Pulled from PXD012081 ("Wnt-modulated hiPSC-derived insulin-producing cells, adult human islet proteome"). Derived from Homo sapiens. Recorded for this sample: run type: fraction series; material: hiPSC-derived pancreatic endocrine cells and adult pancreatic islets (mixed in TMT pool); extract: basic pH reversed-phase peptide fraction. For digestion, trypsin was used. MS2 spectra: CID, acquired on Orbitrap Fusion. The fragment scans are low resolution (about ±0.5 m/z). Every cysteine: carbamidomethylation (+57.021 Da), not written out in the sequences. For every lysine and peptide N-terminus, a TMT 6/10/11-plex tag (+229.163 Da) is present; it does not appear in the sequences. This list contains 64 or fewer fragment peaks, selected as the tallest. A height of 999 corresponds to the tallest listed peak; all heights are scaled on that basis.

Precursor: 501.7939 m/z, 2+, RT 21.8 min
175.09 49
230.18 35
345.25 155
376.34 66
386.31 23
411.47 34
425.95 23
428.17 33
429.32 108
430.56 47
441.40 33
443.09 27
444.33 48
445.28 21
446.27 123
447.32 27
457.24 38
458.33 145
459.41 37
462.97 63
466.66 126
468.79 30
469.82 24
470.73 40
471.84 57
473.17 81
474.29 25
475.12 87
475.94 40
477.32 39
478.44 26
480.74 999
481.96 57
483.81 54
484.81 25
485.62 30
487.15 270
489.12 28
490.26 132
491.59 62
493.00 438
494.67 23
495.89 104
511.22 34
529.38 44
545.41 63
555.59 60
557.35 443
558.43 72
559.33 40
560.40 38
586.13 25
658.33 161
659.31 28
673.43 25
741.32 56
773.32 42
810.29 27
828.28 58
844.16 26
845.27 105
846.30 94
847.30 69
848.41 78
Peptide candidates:
#1 DLVPSSR - 50%
#2 DIVPSSR - 50%
I/L variants: identical fragment masses.
Labelled peaks (top candidate): y1 at 175.09 | b1 at 345.25 | y4-NH3 at 429.32 | y4 at 446.27 | y4 M+1 at 447.32 | b2 at 458.33 | b2 M+1 at 459.41 | p-H2O^2 at 493.00 | a3 at 529.38 | y5 at 545.41 | b3 at 557.35 | b3 M+1 at 558.43 | y6 at 658.33 | y6 M+1 at 659.31